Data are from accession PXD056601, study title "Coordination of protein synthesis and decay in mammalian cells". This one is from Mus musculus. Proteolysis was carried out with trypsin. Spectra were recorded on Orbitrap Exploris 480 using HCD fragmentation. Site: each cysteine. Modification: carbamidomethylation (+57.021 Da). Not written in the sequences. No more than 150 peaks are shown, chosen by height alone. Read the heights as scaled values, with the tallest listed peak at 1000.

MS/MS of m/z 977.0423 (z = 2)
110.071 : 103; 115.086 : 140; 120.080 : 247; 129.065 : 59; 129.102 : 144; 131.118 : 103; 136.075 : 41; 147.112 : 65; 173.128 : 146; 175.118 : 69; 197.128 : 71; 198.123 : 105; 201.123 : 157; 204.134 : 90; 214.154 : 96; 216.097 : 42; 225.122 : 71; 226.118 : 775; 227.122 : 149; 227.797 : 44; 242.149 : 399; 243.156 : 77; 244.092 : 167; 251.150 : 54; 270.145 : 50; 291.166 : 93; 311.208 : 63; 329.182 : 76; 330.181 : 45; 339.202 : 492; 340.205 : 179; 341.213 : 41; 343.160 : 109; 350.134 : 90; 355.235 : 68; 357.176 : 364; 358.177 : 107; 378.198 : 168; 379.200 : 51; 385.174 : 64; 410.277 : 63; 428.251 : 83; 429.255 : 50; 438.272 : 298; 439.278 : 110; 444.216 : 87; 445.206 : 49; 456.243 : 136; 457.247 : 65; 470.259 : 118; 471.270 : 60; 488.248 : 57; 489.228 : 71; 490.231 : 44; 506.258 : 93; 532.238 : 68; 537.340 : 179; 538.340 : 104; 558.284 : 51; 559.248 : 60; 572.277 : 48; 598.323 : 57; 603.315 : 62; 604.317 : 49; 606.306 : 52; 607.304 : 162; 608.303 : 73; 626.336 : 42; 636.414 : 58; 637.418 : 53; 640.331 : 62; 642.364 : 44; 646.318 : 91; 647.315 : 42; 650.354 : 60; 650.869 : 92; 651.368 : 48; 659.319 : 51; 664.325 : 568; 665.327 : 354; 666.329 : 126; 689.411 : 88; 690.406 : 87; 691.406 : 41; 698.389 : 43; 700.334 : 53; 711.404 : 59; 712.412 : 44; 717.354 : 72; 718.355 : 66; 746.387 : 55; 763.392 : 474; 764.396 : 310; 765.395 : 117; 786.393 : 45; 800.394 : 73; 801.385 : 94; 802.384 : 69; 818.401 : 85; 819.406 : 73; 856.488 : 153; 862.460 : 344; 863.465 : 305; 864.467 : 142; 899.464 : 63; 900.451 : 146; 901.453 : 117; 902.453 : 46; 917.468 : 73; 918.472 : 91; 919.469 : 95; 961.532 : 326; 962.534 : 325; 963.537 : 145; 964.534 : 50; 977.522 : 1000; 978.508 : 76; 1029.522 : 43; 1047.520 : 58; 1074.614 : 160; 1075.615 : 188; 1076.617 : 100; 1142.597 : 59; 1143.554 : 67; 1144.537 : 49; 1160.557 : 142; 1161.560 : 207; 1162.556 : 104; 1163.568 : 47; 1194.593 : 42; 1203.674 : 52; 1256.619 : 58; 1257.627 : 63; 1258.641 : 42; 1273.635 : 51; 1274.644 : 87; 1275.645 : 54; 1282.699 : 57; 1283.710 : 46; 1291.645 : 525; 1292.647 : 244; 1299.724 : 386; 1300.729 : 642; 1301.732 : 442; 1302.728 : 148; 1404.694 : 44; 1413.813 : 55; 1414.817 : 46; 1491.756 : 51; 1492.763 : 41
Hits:
* ADIIQLPQIVVVGTQSSGK - 90%
Molecular formula: C86H149N23O28; Calculated mass: 1952.0942 Da; Backbone bonds with an ion: 12 of 18
Ions assigned:
147.112	y1
204.134	y2
291.166	y3
378.198	y4
506.258	y5
607.304	y6
664.325	y7
763.392	y8
862.460	y9
961.532	y10
1074.614	y11
1299.724	y13
129.102	y1-H2O
488.248	y5-H2O
489.228	y5-NH3
646.318	y7-H2O
1282.699	y13-NH3
698.389	y14-NH3²⁺
339.202	internal QLP
355.235	internal IIQ
438.272	internal PQIV
470.259	internal DIIQ
537.340	internal PQIVV
340.205	internal QLP isotope
379.200	y4 isotope
439.278	internal PQIV isotope
490.231	y5-NH3 isotope
538.340	internal PQIVV isotope
608.303	y6 isotope
665.327	y7 isotope
666.329	y7 2nd isotope
764.396	y8 isotope
765.395	y8 2nd isotope
863.465	y9 isotope
864.467	y9 2nd isotope
962.534	y10 isotope
963.537	y10 2nd isotope
964.534	y10 3rd isotope
1075.615	y11 isotope
1076.617	y11 2nd isotope
1283.710	y13-NH3 isotope